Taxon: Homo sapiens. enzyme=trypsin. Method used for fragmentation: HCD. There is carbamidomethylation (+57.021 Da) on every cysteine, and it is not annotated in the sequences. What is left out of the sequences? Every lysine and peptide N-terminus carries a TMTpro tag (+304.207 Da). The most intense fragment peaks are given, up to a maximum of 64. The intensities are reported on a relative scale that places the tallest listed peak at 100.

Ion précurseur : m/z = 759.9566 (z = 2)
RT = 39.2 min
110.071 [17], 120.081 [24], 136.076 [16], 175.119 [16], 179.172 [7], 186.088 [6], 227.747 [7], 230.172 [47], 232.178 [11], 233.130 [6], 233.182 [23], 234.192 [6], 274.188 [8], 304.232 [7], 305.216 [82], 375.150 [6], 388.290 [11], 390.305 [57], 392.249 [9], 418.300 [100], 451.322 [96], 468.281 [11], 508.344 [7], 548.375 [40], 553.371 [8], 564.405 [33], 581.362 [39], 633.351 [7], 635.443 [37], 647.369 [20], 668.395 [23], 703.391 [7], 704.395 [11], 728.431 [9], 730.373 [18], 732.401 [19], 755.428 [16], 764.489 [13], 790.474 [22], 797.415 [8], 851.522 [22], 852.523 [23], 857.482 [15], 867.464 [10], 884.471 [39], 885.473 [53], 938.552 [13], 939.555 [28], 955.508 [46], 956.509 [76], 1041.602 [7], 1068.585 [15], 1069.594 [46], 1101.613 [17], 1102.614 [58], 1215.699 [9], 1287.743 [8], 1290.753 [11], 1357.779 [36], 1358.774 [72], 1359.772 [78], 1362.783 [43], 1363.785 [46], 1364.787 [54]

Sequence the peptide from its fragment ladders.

Given a precursor m/z of 759.9566 and a charge of 2+, the neutral mass equals 1517.899 Da.

y ions: C-terminus first, starting mass water plus a proton (19.018):
y1 451.322: +432.304 = K(+304.21)
y2 564.405: +113.083 = L/I
y3 635.443: +71.038 = A
y4 764.489: +129.046 = E
y5 851.522: +87.033 = S
y6 938.552: +87.030 = S
y7 1101.613: +163.061 = Y
Step from the final y ion to the whole peptide (MH+): 417.29 = L/I with the terminal +304.21

b ladder as read from the N-terminus, with a proton (1.007) as the base:
b1 418.300: +417.293 = L/I with the terminal +304.21
b2 581.362: +163.062 = Y
b3 668.395: +87.033 = S
b4 755.428: +87.033 = S
b5 884.471: +129.043 = E
b6 955.508: +71.037 = A
b7 1068.585: +113.077 = L/I
Beyond the last b ion, up to the whole peptide (MH+, less water): 432.31 = K(+304.21)

The matched sequence, IYSSEAIK, has a theoretical mass of 1517.895 Da. Note that the steps do not separate L from I.

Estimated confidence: near certain
Peaks accounted for:
* 418.30 = b1
* 451.32 = y1
* 305.22 = whole tag
* 390.31 = a1
* 955.51 = b6
* 884.47 = b5
* 581.36 = b2
* 635.44 = y3
* 564.41 = y2
* 668.40 = b3
* 852.52 = y5 isotope
* 851.52 = y5
* 1101.61 = y7
* 136.08 = imm Y
* 755.43 = b4
* 1068.59 = b7
* 938.55 = y6
* 764.49 = y4
* 553.37 = a2
* 375.15 = internal SSEA